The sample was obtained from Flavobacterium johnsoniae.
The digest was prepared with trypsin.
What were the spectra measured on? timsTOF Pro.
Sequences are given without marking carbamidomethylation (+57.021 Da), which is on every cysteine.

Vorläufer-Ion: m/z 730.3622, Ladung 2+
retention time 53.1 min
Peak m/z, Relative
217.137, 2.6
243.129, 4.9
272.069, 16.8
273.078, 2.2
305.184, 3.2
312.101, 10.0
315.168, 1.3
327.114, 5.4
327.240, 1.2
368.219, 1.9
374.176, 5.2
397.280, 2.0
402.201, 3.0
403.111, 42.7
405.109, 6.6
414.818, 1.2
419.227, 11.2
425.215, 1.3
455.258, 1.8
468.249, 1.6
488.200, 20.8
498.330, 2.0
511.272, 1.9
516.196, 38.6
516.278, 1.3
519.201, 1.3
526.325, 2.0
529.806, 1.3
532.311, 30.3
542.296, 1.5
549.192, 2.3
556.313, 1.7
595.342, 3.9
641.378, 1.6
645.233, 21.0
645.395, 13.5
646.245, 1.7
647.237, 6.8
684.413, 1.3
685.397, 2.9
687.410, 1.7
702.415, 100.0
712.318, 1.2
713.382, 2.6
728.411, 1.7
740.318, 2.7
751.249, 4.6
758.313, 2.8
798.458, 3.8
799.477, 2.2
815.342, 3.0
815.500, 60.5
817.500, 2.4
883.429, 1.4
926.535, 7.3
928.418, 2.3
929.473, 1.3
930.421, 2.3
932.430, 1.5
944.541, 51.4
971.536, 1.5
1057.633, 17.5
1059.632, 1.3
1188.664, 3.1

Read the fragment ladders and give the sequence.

For the precursor at m/z 730.3622 in charge state 2+, the neutral mass is 1458.710 Da.

y-ion series, C-terminus onward, starting at 19.018 (water plus a proton):
y? 305.184: +286.166 = a gap (residues unknown)
y? 419.227: +114.043 = N
y? 532.311: +113.084 = L/I
y? 645.395: +113.084 = L/I
y? 702.415: +57.020 = G
y? 815.500: +113.085 = L/I
y? 944.541: +129.041 = E
y? 1057.633: +113.092 = L/I
y? 1188.664: +131.031 = M
Step from the last y ion to MH+: 271.05 = a gap (residues unknown)

Stepping through the b ions from the N-terminus, beginning from a proton (1.007):
b? 272.069: +271.062 = a gap (residues unknown)
b? 403.111: +131.042 = M
b? 516.196: +113.085 = L/I
b? 645.233: +129.037 = E
b? 758.313: +113.080 = L/I
b? 815.342: +57.029 = G
b? 928.418: +113.076 = L/I

The steps fix <271.062>MLELGLLN<286.166>, where a mass stands for residues that they leave open. Mass does not tell L from I, so L stands for either.

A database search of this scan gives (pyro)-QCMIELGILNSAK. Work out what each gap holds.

The gap of 271.062 is (pyro)-QC(cam), calculated 271.063.
The gap of 286.166 is SAK, calculated 286.164.
Peptide mass: 1458.721 Da (calculated).

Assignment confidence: fairly high, 90%
Matched peaks:
ion	m/z
y7	702.415
y8	815.500
y9	944.541
b3	403.111
b4	516.196
y5	532.311
b5	645.233
a4	488.200
y10	1057.633
b2	272.069
y6	645.395
y4	419.227
y9-H2O	926.535
internal MIE	374.176
y3	305.184
y11	1188.664
b7	815.342
y4-NH3	402.201
y7-NH3	685.397
b6	758.313
b6-H2O	740.318
b8	928.418
internal LGIL	397.280
y7-H2O	684.413
internal LNS	315.168